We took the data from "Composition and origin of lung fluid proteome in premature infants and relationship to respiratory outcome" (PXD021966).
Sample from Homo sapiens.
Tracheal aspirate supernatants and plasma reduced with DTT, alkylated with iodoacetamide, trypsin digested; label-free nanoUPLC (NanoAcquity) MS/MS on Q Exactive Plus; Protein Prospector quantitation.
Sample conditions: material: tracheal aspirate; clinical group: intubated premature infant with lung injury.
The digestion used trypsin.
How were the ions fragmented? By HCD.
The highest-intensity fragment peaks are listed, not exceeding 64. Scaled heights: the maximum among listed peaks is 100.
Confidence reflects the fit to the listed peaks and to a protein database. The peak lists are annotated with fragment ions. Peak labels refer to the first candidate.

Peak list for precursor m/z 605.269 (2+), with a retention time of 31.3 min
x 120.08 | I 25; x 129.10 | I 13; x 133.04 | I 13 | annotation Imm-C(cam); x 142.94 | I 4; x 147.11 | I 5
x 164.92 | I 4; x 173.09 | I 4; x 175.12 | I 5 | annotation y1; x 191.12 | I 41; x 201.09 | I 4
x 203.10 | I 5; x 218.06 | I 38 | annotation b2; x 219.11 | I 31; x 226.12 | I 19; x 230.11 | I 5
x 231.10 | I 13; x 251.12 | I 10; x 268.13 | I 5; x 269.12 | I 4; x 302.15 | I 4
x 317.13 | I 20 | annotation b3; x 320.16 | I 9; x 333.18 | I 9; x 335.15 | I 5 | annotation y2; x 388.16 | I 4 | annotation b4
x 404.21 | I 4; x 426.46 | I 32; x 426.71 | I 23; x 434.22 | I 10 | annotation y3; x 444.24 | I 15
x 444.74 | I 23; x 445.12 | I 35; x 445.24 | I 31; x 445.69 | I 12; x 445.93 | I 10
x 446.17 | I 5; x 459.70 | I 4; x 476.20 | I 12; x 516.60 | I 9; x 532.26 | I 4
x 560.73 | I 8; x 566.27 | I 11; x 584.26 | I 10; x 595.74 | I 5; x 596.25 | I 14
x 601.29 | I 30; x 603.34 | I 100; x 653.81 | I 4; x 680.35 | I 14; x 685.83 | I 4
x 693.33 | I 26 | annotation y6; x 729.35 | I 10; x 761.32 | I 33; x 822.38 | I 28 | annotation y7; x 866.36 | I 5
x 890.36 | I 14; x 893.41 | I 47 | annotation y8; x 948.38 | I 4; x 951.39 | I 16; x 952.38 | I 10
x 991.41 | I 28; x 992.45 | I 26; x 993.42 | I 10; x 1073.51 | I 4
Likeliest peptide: GC[+57.0215]VAESTAVC[+57.0215]R (prob. 99%)
Share of listed intensity explained: 20% | Bonds covered: 7 of 10 | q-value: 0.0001 | Taxon: Homo sapiens | Termini: one end was not made by the enzyme